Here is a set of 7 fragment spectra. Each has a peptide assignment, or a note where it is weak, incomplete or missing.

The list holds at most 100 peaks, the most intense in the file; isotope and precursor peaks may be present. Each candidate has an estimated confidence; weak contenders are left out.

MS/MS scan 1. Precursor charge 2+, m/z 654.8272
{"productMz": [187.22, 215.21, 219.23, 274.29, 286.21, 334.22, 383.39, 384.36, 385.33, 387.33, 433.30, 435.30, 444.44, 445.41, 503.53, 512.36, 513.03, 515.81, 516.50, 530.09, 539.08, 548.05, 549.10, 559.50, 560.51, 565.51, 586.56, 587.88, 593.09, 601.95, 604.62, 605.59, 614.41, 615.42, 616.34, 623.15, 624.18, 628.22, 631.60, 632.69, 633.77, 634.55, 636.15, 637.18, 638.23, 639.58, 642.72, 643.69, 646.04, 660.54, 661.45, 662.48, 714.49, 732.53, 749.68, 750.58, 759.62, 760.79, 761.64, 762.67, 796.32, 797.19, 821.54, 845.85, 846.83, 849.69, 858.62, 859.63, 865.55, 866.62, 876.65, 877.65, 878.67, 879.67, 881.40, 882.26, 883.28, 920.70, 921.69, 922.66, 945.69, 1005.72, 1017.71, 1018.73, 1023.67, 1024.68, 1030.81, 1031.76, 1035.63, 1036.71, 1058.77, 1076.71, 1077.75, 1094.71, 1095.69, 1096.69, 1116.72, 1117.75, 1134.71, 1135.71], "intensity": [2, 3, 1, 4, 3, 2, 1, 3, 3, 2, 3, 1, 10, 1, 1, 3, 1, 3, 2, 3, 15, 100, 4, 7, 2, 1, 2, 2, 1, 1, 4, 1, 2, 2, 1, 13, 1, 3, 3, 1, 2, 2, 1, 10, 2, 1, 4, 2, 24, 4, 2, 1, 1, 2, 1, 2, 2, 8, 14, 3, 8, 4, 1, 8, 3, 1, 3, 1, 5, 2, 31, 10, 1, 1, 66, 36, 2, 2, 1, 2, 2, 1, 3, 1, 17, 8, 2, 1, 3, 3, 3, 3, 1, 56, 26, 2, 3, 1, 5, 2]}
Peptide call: TIAM[+15.9949]DTTDGLVR
Assignment confidence: secure, 99%
Alternative assignments: none
Backbone bonds with an ion: 11 of 11
Annotated peaks: 215.21 (b2+) | 274.29 (y2+) | 286.21 (b3+) | 433.30 (b4+) | 444.44 (y4+) | 445.41 (y4+ iso1) | 512.36 (y9++) | 539.08 (y10-H2O++) | 548.05 (y10++) | 559.50 (y5+) | 560.51 (y5+ iso1) | 604.62 (y11++) | 646.04 (prec-H2O++) | 660.54 (y6+) | 761.64 (y7+) | 762.67 (y7+ iso1) | 858.62 (y8-H2O+) | 865.55 (b8+) | 866.62 (b8+ iso1) | 876.65 (y8+) | 877.65 (y8+ iso1) | 922.66 (b9+) | 1017.71 (b10-H2O+) | 1018.73 (b10-H2O+ iso1) | 1023.67 (y9+) | 1024.68 (y9+ iso1) | 1035.63 (b10+) | 1076.71 (y10-H2O+) | 1077.75 (y10-H2O+ iso1) | 1094.71 (y10+) | 1095.69 (y10+ iso1) | 1116.72 (b11-H2O+) | 1117.75 (b11-H2O+ iso1) | 1134.71 (b11+) | 1135.71 (b11+ iso1)

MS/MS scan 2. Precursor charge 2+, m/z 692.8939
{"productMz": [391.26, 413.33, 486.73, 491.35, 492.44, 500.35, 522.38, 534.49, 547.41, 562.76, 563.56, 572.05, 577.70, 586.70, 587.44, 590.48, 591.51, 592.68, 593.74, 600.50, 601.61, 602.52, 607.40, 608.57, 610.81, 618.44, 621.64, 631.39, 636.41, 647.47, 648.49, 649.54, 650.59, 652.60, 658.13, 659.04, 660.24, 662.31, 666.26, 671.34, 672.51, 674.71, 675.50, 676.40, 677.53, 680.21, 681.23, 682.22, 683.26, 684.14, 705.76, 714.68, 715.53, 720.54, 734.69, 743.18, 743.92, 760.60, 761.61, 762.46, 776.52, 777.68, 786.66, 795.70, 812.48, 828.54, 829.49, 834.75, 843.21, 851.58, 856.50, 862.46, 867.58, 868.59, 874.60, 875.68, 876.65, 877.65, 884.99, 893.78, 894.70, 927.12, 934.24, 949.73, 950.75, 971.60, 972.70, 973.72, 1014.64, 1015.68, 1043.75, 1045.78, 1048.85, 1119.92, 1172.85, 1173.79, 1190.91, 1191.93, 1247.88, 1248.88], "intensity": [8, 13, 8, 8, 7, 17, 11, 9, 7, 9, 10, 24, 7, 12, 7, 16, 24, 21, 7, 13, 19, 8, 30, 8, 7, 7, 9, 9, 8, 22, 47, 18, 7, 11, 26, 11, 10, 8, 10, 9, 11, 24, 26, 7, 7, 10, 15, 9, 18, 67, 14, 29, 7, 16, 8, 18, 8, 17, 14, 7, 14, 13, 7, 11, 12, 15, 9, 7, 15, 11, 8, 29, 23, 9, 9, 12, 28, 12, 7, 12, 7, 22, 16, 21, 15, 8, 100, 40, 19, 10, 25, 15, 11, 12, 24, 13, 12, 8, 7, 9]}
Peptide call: LVEAPVSVVTGASR
Assignment confidence: secure, 99%
Alternative assignments: none
Backbone bonds with an ion: 8 of 13
Annotated peaks: 413.33 (b4+) | 491.35 (y5+) | 590.48 (y6+) | 591.51 (b6-H2O+) | 636.41 (y13++) | 684.14 (prec-H2O++) | 776.52 (y8+) | 795.70 (b8+) | 875.68 (y9+) | 876.65 (b9-H2O+) | 877.65 (b9-H2O+ iso1) | 972.70 (y10+) | 973.72 (y10+ iso1) | 1043.75 (y11+) | 1172.85 (y12+) | 1173.79 (y12+ iso1)

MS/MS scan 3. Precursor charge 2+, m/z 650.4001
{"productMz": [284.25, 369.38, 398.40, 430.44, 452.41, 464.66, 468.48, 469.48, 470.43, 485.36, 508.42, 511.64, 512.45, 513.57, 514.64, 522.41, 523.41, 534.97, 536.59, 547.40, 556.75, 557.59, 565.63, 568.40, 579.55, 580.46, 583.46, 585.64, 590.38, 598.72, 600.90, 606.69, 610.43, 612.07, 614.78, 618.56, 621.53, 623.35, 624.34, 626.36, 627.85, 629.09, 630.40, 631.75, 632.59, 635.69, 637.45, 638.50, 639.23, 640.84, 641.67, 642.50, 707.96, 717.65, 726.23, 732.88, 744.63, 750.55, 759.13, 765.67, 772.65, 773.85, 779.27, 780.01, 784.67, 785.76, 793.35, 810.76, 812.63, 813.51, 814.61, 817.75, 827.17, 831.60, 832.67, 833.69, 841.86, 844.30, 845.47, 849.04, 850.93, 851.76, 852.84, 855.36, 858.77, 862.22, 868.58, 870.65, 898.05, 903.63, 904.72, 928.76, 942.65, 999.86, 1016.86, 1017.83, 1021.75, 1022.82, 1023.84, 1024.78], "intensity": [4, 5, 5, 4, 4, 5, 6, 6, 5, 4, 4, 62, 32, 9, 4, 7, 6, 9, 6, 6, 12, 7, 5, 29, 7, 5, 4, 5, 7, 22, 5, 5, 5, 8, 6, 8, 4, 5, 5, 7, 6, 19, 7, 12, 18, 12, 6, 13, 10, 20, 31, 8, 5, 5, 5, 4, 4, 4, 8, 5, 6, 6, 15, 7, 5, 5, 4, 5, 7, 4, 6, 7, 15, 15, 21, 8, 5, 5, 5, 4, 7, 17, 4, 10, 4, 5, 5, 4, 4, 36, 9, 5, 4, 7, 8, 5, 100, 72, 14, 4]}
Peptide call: IGLLADSSLAVLK
Assignment confidence: probable, 90%
Alternative assignments: none
Backbone bonds with an ion: 6 of 12
Annotated peaks: 284.25 (b3+) | 369.38 (a4+) | 430.44 (y4+) | 583.46 (b6+) | 630.40 (y6+) | 641.67 (prec-H2O++) | 832.67 (y8+) | 833.69 (y8+ iso1) | 903.63 (y9+) | 904.72 (y9+ iso1)

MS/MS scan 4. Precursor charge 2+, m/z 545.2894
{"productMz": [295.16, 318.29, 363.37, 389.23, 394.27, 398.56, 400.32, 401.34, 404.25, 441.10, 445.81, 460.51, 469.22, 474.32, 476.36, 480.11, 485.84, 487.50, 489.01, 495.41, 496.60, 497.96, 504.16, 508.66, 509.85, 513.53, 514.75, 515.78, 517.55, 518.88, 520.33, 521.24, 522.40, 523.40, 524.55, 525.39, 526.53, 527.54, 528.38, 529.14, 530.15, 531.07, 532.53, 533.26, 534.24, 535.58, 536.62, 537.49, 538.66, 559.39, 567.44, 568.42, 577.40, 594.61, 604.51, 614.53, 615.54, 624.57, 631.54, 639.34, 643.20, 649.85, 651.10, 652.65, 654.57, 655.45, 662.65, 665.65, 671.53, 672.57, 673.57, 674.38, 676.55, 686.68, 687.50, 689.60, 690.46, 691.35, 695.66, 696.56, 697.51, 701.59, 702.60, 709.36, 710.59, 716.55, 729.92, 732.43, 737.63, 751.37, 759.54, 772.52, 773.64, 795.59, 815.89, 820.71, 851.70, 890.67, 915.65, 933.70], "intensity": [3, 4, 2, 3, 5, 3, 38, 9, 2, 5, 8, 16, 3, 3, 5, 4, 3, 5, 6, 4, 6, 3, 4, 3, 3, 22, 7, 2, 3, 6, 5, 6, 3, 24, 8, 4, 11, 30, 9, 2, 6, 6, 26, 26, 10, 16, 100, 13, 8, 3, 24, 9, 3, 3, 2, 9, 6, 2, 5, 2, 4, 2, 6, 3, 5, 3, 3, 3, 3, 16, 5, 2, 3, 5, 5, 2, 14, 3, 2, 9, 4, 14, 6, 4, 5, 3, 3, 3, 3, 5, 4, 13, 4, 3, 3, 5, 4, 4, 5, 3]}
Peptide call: LGM[+15.9949]ASTIPGAR
Assignment confidence: secure, 99%
Alternative assignments: none
Backbone bonds with an ion: 7 of 10
Annotated peaks: 318.29 (b3+) | 389.23 (b4+) | 400.32 (y4+) | 401.34 (y4+ iso1) | 460.51 (y9++) | 476.36 (b5+) | 513.53 (y5+) | 536.62 (prec-H2O++) | 559.39 (b6-H2O+) | 577.40 (b6+) | 614.53 (y6+) | 690.46 (b7+) | 691.35 (b7+ iso1) | 701.59 (y7+) | 702.60 (y7+ iso1) | 772.52 (y8+) | 773.64 (y8+ iso1) | 915.65 (b10+)

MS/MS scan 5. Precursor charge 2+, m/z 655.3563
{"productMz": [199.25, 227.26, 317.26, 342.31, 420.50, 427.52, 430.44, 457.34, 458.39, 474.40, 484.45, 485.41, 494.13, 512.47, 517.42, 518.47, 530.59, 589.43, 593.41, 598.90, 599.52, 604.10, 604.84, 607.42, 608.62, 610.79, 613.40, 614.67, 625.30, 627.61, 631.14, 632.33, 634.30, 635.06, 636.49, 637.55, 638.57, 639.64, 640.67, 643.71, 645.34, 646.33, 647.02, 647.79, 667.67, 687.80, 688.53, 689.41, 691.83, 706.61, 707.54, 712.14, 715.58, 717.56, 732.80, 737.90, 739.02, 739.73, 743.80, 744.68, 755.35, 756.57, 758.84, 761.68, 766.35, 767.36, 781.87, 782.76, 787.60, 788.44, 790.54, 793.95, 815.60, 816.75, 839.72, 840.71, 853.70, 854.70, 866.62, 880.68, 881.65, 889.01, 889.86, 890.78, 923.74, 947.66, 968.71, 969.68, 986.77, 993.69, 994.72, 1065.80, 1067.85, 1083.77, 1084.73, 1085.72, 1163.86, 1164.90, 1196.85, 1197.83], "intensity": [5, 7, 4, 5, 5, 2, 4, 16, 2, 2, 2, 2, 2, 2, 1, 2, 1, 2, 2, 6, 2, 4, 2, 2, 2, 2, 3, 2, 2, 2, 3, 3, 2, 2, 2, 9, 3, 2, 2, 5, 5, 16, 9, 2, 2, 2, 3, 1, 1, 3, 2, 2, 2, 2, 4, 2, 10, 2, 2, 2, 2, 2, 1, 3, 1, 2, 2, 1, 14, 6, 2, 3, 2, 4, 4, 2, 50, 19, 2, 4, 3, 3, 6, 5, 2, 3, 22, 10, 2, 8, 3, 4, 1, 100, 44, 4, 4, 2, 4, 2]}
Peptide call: LLDDPYYIGLK
Assignment confidence: secure, 99%
Alternative assignments: none
Backbone bonds with an ion: 8 of 10
Annotated peaks: 199.25 (a2+) | 227.26 (b2+) | 317.26 (y3+) | 342.31 (b3+) | 430.44 (y4+) | 457.34 (b4+) | 458.39 (b4+ iso1) | 593.41 (y5+) | 646.33 (prec-H2O++) | 853.70 (y7+) | 854.70 (y7+ iso1) | 880.68 (b7+) | 881.65 (b7+ iso1) | 968.71 (y8+) | 969.68 (y8+ iso1) | 993.69 (b8+) | 994.72 (b8+ iso1) | 1065.80 (y9-H2O+) | 1083.77 (y9+) | 1084.73 (y9+ iso1) | 1163.86 (b10+) | 1164.90 (b10+ iso1) | 1196.85 (y10+) | 1197.83 (y10+ iso1)

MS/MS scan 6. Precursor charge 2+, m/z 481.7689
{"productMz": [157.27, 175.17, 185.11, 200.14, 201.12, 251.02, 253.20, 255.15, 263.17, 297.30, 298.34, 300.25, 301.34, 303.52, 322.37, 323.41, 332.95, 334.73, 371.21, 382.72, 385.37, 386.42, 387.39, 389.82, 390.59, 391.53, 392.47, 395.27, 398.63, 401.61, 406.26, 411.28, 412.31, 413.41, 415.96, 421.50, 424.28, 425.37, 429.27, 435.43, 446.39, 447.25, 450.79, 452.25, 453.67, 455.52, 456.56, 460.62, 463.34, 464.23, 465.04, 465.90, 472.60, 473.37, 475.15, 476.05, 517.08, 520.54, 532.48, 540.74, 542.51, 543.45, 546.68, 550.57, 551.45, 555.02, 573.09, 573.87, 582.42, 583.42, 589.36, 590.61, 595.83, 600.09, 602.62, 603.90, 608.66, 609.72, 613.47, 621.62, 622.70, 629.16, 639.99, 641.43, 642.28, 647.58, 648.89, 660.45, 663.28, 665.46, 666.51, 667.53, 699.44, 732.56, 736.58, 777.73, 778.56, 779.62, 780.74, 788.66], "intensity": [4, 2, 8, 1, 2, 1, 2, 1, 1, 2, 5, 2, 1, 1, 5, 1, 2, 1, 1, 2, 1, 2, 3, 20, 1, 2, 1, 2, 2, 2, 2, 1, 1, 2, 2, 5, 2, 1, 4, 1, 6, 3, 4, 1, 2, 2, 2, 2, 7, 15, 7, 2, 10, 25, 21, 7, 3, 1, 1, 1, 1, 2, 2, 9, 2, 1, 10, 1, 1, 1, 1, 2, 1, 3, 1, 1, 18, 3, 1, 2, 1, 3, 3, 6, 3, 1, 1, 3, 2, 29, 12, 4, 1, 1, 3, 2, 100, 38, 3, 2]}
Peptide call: AILDEVFR
Assignment confidence: secure, 99%
Alternative assignments: none
Backbone bonds with an ion: 6 of 7
Annotated peaks: 175.17 (y1+) | 185.11 (b2+) | 298.34 (b3+) | 322.37 (y2+) | 389.82 (y6++) | 413.41 (b4+) | 421.50 (y3+) | 550.57 (y4+) | 551.45 (y4+ iso1) | 641.43 (b6+) | 642.28 (b6+ iso1) | 665.46 (y5+) | 666.51 (y5+ iso1) | 778.56 (y6+) | 779.62 (y6+ iso1) | 788.66 (b7+)

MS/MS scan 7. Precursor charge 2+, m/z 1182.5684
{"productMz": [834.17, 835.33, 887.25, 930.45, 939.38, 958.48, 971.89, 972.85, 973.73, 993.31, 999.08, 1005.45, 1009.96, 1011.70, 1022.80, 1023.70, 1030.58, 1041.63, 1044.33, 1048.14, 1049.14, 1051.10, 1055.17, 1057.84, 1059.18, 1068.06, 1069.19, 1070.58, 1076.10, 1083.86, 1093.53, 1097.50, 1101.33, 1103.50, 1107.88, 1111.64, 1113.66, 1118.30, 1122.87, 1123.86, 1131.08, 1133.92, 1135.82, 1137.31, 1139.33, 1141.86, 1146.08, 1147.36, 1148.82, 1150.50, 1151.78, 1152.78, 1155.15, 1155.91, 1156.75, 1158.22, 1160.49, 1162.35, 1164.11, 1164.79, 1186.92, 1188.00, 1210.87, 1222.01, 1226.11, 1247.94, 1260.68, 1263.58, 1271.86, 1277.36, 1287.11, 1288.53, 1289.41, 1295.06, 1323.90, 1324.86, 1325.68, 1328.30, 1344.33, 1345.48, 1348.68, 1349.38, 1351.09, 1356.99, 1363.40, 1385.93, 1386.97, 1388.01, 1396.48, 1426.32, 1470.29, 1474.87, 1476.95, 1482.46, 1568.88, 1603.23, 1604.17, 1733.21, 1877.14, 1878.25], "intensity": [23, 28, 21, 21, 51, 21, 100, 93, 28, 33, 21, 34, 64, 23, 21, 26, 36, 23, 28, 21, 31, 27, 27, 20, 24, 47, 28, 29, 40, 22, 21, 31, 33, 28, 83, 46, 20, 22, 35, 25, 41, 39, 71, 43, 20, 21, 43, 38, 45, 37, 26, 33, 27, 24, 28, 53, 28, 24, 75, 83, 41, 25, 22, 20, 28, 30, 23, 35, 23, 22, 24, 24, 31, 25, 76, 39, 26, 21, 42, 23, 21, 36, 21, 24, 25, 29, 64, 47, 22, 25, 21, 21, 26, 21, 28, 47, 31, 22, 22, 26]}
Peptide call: GLGLQDDGTALGMGSGFVGQEQAR
Assignment confidence: uncertain, 60%
Alternative assignments: none of these (uncertain, 40%)
Annotated peaks: 1041.63 (b11+) | 1097.50 (y22++) | 1323.90 (y13+) | 1324.86 (y13+ iso1)

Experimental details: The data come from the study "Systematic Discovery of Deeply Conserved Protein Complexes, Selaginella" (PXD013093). The material is from Selaginella moellendorffii. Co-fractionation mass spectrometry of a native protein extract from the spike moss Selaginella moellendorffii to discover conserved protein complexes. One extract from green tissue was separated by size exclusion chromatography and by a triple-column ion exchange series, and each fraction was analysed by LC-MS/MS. Proteins were cut into peptides with trypsin. Source instrument: Orbitrap Fusion Lumos. Expect fragment mass errors of up to 0.5 m/z.